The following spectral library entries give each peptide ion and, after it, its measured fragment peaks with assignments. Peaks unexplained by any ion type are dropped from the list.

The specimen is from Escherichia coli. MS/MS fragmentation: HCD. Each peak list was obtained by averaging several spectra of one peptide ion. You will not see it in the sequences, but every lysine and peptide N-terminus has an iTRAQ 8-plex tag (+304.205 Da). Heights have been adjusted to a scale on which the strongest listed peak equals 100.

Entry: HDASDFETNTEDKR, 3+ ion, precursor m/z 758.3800
110.072 / 83 "immonium H"; 175.120 / 46 "y1+"; 279.152 / 9 "b2++"; 304.213 / 100 "y2++"
305.211 / 28 "intact tag"; 361.726 / 10 "y3++"; 414.275 / 24 "a1+"; 415.701 / 33 "b5++"
442.270 / 39 "b1+"; 553.756 / 8 "b7++"; 557.298 / 40 "b2+"; 584.318 / 14 "y7++"
607.419 / 64 "y2+"; 830.396 / 24 "b5+"; 858.922 / 23 "y12++"; 916.436 / 15 "y13++"
952.542 / 8 "y5+"; 1066.572 / 10 "y6+"; 1106.506 / 8 "b7+"; 1167.625 / 16 "y7+"
1296.686 / 9 "y8+"; 1443.754 / 11 "y9+"; 1666.725 / 13 "b12+"
Confidence: almost certain, 99%